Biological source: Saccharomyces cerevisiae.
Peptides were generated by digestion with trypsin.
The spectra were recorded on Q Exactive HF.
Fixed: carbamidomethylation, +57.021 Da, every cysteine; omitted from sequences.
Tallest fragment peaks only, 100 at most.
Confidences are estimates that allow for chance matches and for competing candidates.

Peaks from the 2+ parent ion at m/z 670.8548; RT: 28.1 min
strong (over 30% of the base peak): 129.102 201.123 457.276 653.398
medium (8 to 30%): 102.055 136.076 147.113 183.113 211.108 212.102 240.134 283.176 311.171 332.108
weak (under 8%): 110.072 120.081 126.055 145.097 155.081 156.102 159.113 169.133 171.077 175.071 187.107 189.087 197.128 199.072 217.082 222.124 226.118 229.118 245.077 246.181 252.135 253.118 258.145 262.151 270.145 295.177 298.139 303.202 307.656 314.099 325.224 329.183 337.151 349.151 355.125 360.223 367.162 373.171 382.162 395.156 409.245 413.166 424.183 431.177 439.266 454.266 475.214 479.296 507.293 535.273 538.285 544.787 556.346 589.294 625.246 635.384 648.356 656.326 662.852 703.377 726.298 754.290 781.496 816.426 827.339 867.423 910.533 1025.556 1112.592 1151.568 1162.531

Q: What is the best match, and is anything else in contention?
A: EVSDEKPVPGGVK (prob. 99%)

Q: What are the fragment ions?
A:
ion	m/z
y1	147.11
y2	246.18
y3	303.20
y4	360.22
y5	457.28
y6	556.35
y7	653.40
y8	781.50
y9	910.53
y10	1025.56
y11	1112.59
b2	229.12
b4	431.18
y1-H2O	129.10
b2-H2O	211.11
b3-H2O	298.14
b4-H2O	413.17
b12-NH3^2	589.29
a1	102.06
a2	201.12
internal PG	155.08
internal VS-CO	159.11
internal PV-CO	169.13
internal VS	187.11
internal PV	197.13
internal PGG	212.10
internal DE-CO	217.08
internal EK-H2O	240.13
internal DE	245.08
internal EK	258.15
internal VPGG	311.17
internal SDE-H2O	314.10
internal KPV	325.22
internal SDE	332.11
internal DEK	373.17
internal EKPV	454.27
internal PVPGGV	507.29

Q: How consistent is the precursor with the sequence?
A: The error is -2.5 ppm, given a calculated m/z of 670.8564.

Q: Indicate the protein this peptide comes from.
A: UBP3-associated protein BRE5 (BRE5, P53741), residues 299 to 311.

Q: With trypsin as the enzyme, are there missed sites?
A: It has none.

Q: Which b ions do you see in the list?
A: b2 and b4.